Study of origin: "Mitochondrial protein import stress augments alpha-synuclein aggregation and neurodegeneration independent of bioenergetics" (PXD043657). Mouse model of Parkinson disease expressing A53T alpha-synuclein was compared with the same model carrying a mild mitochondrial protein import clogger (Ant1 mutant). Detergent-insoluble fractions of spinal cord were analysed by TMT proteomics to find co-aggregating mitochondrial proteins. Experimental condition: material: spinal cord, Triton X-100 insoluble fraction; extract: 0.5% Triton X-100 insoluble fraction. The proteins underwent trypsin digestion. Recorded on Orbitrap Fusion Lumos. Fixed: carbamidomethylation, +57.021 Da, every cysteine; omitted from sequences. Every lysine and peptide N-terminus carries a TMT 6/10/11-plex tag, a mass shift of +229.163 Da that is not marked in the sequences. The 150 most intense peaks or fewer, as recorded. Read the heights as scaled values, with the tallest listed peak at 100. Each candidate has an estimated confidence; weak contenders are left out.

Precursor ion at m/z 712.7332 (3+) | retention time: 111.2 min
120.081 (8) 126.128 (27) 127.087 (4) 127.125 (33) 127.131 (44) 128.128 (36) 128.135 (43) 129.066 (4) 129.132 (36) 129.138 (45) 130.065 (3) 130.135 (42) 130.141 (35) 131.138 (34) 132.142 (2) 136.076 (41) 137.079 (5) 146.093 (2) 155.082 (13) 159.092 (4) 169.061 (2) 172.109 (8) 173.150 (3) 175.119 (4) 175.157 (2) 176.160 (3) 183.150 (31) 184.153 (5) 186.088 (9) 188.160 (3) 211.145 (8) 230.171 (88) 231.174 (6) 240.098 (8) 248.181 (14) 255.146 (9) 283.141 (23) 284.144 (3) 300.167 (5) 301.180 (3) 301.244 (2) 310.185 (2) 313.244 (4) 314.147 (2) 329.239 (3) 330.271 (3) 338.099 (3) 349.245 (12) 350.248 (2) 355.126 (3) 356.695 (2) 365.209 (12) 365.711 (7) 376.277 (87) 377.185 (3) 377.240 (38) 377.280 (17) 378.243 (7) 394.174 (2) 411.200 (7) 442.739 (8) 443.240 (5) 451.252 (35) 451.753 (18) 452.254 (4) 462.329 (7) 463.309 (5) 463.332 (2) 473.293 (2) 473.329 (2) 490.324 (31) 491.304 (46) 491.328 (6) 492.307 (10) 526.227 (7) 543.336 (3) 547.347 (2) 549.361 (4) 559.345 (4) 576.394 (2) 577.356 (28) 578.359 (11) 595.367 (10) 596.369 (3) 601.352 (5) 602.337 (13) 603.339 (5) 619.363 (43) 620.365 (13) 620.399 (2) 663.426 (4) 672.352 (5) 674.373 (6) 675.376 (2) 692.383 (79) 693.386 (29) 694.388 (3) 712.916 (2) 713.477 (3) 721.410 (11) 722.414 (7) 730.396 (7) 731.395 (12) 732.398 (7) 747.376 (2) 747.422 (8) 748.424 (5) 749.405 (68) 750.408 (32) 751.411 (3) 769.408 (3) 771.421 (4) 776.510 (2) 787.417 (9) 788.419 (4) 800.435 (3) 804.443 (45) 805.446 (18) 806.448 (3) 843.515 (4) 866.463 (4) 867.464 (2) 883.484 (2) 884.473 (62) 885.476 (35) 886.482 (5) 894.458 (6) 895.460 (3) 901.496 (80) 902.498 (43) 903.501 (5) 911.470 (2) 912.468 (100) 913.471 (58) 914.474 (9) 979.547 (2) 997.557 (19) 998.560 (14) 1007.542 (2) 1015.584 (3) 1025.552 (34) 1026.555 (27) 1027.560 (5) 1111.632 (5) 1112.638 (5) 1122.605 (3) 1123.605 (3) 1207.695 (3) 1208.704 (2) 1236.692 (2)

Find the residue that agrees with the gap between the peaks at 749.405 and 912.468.
A gap of 163.063 fits tyrosine (Y), residue mass 163.063.

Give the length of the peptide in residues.
It contains 15 residues.

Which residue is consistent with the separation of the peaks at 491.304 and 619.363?
The gap comes to 128.059. The residue that fits is glutamine (Q), residue mass 128.059.

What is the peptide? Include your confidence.
FLSN[Deamidated]GYIPIPGQQDK
Conf.: 99%

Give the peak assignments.
120.081 is imm(F) | 126.128 is reporter ion | 127.087 is internal-PG-CO | 127.125 is reporter ion | 127.131 is reporter ion | 128.128 is reporter ion | 128.135 is reporter ion | 129.132 is reporter ion | 129.138 is reporter ion | 130.135 is reporter ion | 130.141 is reporter ion | 131.138 is reporter ion | 132.142 is reporter ion 13C | 136.076 is imm(Y) | 137.079 is imm(Y) 13C | 155.082 is internal-PG | 183.150 is internal-IP-CO | 184.153 is internal-IP-CO 13C | 186.088 is internal-GQ | 211.145 is internal-IP | 230.171 is whole tag | 231.174 is whole tag 13C | 283.141 is internal-PGQ | 284.144 is internal-PGQ 13C | 301.180 is y(3)-H2O 2+ | 310.185 is y(3) 2+ | 314.147 is internal-GQQ | 349.245 is a(1) | 350.248 is a(1) 13C | 365.209 is y(4)-H2O 2+ | 365.711 is y(4)-H2O 2+ 13C | 376.277 is y(1) | 377.240 is b(1) | 377.280 is y(1) 13C | 378.243 is b(1) 13C | 411.200 is internal-PGQQ | 442.739 is y(6)-NH3 2+ | 443.240 is y(6)-NH3 2+ 13C | 451.252 is y(6) 2+ | 451.753 is y(6) 2+ 13C | 452.254 is y(6) 2+ 13C2 | 462.329 is a(2) | 463.332 is a(2) 13C | 473.293 is y(2)-H2O | 490.324 is b(2) | 491.304 is y(2) | 491.328 is b(2) 13C | 492.307 is y(2) 13C | 526.227 is internal-PGQQD | 549.361 is a(3) | 559.345 is b(3)-H2O | 577.356 is b(3) | 578.359 is b(3) 13C | 601.352 is y(3)-H2O | 602.337 is y(3)-NH3 | 603.339 is y(3)-NH3 13C | 619.363 is y(3) | 620.365 is y(3) 13C | 674.373 is b(4)-H2O | 675.376 is b(4)-H2O 13C | 692.383 is b(4) | 693.386 is b(4) 13C | 694.388 is b(4) 13C2 | 721.410 is a(5) | 722.414 is a(5) 13C | 730.396 is y(4)-NH3 | 731.395 is b(5)-H2O | 732.398 is b(5)-H2O 13C | 747.422 is y(4) | 748.424 is y(4) 13C | 749.405 is b(5) | 750.408 is b(5) 13C | 751.411 is b(5) 13C2 | 771.421 is y(12)-H2O 2+ | 787.417 is y(5)-NH3 | 788.419 is y(5)-NH3 13C | 804.443 is y(5) | 805.446 is y(5) 13C | 806.448 is y(5) 13C2 | 883.484 is y(6)-H2O | 884.473 is y(6)-NH3 | 885.476 is y(6)-NH3 13C | 886.482 is y(6)-NH3 13C2 | 894.458 is b(6)-H2O | 895.460 is b(6)-H2O 13C | 901.496 is y(6) | 902.498 is y(6) 13C | 903.501 is y(6) 13C2 | 912.468 is b(6) | 913.471 is b(6) 13C | 914.474 is b(6) 13C2 | 997.557 is y(7)-NH3 | 998.560 is y(7)-NH3 13C | 1007.542 is b(7)-H2O | 1025.552 is b(7) | 1026.555 is b(7) 13C | 1027.560 is b(7) 13C2 | 1111.632 is y(8) | 1112.638 is y(8) 13C | 1122.605 is b(8) | 1123.605 is b(8) 13C | 1207.695 is y(9)-NH3 | 1208.704 is y(9)-NH3 13C

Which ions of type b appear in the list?
b1, b2, b3, b4, b5, b6, b7 and b8.

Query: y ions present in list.
y1, y2, y3, y4, y5, y6 and y8.